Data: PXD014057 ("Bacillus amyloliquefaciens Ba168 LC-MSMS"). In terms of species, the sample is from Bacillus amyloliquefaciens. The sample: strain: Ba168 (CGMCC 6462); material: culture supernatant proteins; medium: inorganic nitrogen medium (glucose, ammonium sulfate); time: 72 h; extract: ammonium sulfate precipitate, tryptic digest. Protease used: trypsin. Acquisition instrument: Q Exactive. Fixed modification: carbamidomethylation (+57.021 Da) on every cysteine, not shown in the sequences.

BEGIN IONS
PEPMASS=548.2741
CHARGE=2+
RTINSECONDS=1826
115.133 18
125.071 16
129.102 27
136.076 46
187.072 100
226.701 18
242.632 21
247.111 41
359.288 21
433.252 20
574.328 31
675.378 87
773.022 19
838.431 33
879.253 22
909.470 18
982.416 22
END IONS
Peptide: DAAYTLQTGR [0.90]
Theoretical neutral mass: 1094.5356 Da; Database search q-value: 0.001; Order taken from the database: D1-A2, L6-R10
Peak annotations:
imm. Y: 136.076
b2: 187.072
y5: 574.328
y6: 675.378
y7: 838.431
y8: 909.470